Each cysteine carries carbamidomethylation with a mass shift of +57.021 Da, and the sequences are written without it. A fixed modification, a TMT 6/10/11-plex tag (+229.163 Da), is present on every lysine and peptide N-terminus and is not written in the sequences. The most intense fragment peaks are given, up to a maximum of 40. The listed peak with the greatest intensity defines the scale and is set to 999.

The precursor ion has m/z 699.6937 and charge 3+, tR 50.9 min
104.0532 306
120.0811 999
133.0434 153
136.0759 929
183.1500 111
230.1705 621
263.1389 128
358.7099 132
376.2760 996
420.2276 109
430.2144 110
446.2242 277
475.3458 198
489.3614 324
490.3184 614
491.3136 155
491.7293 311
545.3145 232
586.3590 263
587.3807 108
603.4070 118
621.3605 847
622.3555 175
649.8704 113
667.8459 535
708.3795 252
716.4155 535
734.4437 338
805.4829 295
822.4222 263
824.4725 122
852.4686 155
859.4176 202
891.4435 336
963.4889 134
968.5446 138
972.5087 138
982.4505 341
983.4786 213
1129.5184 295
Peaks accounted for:
* 376.2760 = y1 +K
* 490.3184 = y2 +N
* 621.3605 = y3 +M
* 734.4437 = y4 +I
* 805.4829 = y5 +A
* 968.5446 = y6 +Y
* 545.3145 = b3 +SDL
* 708.3795 = b4 +Y
* 822.4222 = b5 +N
* 982.4505 = b6 +C
* 1129.5184 = b7 +F
* 430.2144 = int. AIMN
* 104.0532 = imm. M
* 120.0811 = imm. F
* 133.0434 = imm. C(cam)
* 136.0759 = imm. Y
* 230.1705 = tag ion
Possible sequences:
  SDLYNCFYAIMNK: very strong
Bonds covered: 10 of 12; Species: Rattus norvegicus; Residues the ladder does not order: S1-L3

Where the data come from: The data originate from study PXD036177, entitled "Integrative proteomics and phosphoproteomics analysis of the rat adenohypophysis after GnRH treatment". Species sampled: Rattus norvegicus. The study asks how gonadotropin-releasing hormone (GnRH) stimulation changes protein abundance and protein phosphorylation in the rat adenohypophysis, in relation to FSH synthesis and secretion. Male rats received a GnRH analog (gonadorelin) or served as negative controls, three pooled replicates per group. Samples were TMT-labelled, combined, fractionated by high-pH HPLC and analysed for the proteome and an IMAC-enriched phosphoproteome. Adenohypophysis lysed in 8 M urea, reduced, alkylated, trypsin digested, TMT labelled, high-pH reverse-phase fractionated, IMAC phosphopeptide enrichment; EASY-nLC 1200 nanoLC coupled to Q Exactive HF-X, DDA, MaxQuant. Conditions of this sample: material: adenohypophysis; multiplexed conditions: negative control and GnRH (gonadorelin) treated. The peptides result from digestion with trypsin. Peptides were fragmented with HCD.